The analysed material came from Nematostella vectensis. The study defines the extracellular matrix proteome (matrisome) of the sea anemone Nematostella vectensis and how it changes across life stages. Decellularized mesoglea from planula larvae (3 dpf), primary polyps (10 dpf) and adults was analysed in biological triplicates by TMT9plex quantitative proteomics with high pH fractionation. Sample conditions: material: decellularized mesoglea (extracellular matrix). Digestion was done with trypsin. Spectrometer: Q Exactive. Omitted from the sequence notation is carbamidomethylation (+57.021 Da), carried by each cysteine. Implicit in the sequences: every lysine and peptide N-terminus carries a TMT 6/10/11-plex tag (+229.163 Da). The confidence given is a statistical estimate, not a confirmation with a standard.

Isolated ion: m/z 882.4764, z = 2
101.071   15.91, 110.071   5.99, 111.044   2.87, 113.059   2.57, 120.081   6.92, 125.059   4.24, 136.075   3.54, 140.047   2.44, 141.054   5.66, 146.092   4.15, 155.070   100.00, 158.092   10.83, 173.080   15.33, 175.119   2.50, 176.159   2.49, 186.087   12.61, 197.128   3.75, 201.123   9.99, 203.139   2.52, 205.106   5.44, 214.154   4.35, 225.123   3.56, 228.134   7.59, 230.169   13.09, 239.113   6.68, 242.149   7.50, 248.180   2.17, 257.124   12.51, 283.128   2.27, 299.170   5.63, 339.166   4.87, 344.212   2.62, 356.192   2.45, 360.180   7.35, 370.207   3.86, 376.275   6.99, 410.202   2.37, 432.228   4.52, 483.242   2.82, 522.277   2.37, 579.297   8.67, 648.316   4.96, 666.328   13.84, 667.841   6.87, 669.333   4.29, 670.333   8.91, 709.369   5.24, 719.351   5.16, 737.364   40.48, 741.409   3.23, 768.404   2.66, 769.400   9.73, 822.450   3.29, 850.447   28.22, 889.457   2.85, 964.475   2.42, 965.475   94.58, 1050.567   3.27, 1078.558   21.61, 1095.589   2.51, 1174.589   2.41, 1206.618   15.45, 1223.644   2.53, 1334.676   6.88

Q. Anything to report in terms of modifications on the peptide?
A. Negative.

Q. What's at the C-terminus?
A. Leucine or isoleucine [L/I].

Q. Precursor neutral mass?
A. Applying (m/z − 1.00728) × 2 yields 1762.938 Da.

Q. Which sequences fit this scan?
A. DSFSAIDIQQINAL (confidence 0.99)

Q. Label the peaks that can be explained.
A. imm Q (101.071), imm F (120.081), internal NA-CO (158.092), internal NA (186.087), y2 (203.139), internal IQ-CO (214.154), internal IN (228.134), whole tag (230.169), internal IQ (242.149), internal QQ (257.124), y3-H2O (299.170), internal QIN (356.192), internal IQQ (370.207), b2 (432.228), b3 (579.297), b4-H2O (648.316), b4 (666.328), a5 (709.369), b5-H2O (719.351), b5 (737.364), a6 (822.450), b6 (850.447), b7 (965.475), a8 (1050.567), b8 (1078.558), b9 (1206.618), b10 (1334.676)

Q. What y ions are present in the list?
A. y2.